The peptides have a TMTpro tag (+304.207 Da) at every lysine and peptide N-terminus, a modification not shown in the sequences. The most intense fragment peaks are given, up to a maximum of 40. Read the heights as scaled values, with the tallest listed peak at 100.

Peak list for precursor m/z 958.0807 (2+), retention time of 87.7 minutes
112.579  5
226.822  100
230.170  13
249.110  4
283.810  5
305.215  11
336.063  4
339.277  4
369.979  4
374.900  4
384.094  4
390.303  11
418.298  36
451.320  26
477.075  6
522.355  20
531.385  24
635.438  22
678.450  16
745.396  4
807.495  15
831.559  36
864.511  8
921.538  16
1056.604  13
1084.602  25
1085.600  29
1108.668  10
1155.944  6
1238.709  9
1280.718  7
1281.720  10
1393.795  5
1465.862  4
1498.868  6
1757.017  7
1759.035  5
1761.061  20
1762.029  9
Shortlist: {"LLFEGGYPVLAK": 0.99}
Modifications: only the fixed ones; Error: -0.4 ppm; Cleavages seen: 10 of 11; Residues whose order the peaks leave open: P8-V9
Peaks accounted for:
* 451.32 = y1
* 522.36 = y2
* 635.44 = y3
* 831.56 = y5
* 1108.67 = y8
* 418.30 = b1
* 531.39 = b2
* 678.45 = b3
* 807.50 = b4
* 864.51 = b5
* 921.54 = b6
* 1084.60 = b7
* 1280.72 = b9
* 1393.80 = b10
* 390.30 = a1
* 1056.60 = a7
* 305.22 = whole tag
* 1085.60 = b7 iso1
* 1281.72 = b9 iso1

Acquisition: Digest: trypsin. Measured on Orbitrap Fusion Lumos.